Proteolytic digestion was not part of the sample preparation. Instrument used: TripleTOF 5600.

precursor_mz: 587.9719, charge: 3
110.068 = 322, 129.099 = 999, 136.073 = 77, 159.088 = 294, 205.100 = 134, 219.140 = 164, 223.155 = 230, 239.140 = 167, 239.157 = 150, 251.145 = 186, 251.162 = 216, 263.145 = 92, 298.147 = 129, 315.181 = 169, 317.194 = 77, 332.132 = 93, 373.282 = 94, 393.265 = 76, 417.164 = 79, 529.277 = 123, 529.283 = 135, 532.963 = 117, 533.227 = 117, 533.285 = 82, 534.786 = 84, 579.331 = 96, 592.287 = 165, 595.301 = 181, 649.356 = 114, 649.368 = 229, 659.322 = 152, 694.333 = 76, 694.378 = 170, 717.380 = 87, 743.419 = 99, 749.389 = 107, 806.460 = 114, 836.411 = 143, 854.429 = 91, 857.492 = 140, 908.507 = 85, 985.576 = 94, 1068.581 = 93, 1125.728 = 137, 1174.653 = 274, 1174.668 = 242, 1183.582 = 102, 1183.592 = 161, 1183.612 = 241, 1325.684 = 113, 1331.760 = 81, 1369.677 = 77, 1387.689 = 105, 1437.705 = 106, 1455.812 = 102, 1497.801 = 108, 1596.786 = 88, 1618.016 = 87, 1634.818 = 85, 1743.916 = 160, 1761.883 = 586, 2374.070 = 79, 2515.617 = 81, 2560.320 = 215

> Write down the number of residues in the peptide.
Residues: 14.

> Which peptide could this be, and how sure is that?
* HLKNTMETIDWKVF | 0.99

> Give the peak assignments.
110.07 = a1; 223.16 = a2; 251.15 = b2; 393.27 = y3; 529.28 = internal-DWKV; 534.79 = b9²⁺; 579.33 = y4; 592.29 = b10²⁺; 694.38 = y5; 749.39 = b12²⁺; 836.41 = b7-H2O; 854.43 = b7; 908.51 = y7; 1068.58 = b9; 1183.58 = b10; 1369.68 = b11; 1497.80 = b12; 1596.79 = b13

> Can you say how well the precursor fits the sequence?
Theoretical m/z 587.9713; mass error +1.1 ppm.